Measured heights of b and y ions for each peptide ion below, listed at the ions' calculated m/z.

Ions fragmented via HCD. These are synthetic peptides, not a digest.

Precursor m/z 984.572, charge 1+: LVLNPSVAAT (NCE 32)
> 213.160|62 = b2
> 326.244|27 = b3
> 361.208|7 = y4
> 440.287|53 = b4
> 537.340|8 = b5
> 545.293|100 = y6
> 624.372|13 = b6
> 723.440|20 = b7
> 794.477|9 = b8

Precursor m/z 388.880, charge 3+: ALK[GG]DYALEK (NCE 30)
> 147.113|59 = y1
> 185.128|43 = b2
> 195.123|3 = y3++
> 271.650|4 = b4++
> 276.155|55 = y2
> 389.239|100 = y3
> 427.266|6 = b3
> 460.277|68 = y4
> 490.756|4 = y7++
> 542.293|9 = b4
> 547.298|4 = y8++
> 623.340|35 = y5
> 705.357|9 = b5
> 738.367|49 = y6
> 776.394|6 = b6

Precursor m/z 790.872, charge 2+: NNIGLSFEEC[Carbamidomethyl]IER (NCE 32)
> 175.119|11 = y1
> 229.093|71 = b2
> 304.162|5 = y2
> 342.177|19 = b3
> 399.199|10 = b4
> 417.246|3 = y3
> 512.283|1 = b5
> 577.276|9 = y4
> 706.319|13 = y5
> 835.361|14 = y6
> 982.430|26 = y7
> 1069.462|67 = y8
> 1182.546|14 = y9
> 1239.567|100 = y10
> 1352.651|18 = y11

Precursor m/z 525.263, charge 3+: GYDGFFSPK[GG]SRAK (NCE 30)
> 147.113|4 = y1
> 218.150|1 = y2
> 221.092|19 = b2
> 336.119|8 = b3
> 374.251|1 = y3
> 393.140|1 = b4
> 400.741|28 = y6++
> 444.257|24 = y7++
> 461.283|6 = y4
> 517.791|28 = y8++
> 591.325|12 = y9++
> 619.836|48 = y10++
> 677.349|100 = y11++
> 703.421|7 = y5
> 800.474|32 = y6
> 887.506|20 = y7
> 1034.574|8 = y8

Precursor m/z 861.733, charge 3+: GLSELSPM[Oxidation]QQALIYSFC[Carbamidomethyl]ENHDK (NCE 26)
> 147.113|4 = y1
> 171.113|19 = b2
> 258.145|9 = b3
> 387.187|19 = b4
> 399.199|6 = y3
> 475.195|3 = y7++
> 500.271|12 = b5
> 587.304|10 = b6
> 600.243|3 = y9++
> 656.785|3 = y10++
> 802.315|3 = y6
> 949.383|7 = y7
> 950.422|9 = y15++
> 998.948|100 = y16++
> 1036.415|16 = y8
> 1042.464|72 = y17++
> 1099.006|18 = y18++
> 1199.479|31 = y9
> 1207.044|4 = y20++
> 1271.630|4 = b12
> 1312.563|16 = y10
> 1425.647|4 = y11
> 1496.684|10 = y12

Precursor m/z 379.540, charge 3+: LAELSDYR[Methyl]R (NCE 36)
> 175.119|46 = y1
> 185.128|15 = b2
> 254.653|100 = y3++
> 312.167|7 = y4++
> 314.171|3 = b3
> 345.236|1 = y2
> 355.683|12 = y5++
> 412.225|32 = y6++
> 476.746|18 = y7++
> 508.299|6 = y3
> 512.265|29 = y8++
> 623.326|2 = y4
> 710.358|3 = y5

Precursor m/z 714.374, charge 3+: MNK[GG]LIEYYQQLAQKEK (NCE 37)
> 147.113|41 = y1
> 246.091|18 = b2
> 276.155|28 = y2
> 404.250|60 = y3
> 488.229|45 = b3
> 532.309|32 = y4
> 568.309|14 = y9++
> 601.313|29 = b4
> 603.346|100 = y5
> 649.841|13 = y10++
> 714.362|24 = y11++
> 716.430|69 = y6
> 770.904|11 = y12++
> 827.446|53 = y13++
> 843.439|24 = b6
> 844.489|41 = y7
> 972.547|34 = y8
> 1006.503|19 = b7
> 1135.611|29 = y9
> 1298.674|22 = y10
> 1427.717|16 = y11

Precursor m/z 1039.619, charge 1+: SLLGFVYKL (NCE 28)
> 201.123|25 = b2
> 314.207|10 = b3
> 371.229|43 = b4
> 423.260|83 = y3
> 518.297|100 = b5
> 522.329|41 = y4
> 617.366|73 = b6
> 669.397|8 = y5
> 726.419|25 = y6
> 780.429|21 = b7
> 839.503|12 = y7

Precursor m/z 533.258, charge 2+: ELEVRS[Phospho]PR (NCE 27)
> 175.119|6 = y1
> 243.134|3 = b2
> 272.172|100 = y2
> 347.673|7 = y5++
> 372.177|2 = b3
> 412.195|3 = y6++
> 439.170|3 = y3
> 468.737|6 = y7++
> 595.271|3 = y4
> 627.346|3 = b5
> 694.340|3 = y5
> 794.344|28 = b6
> 823.382|5 = y6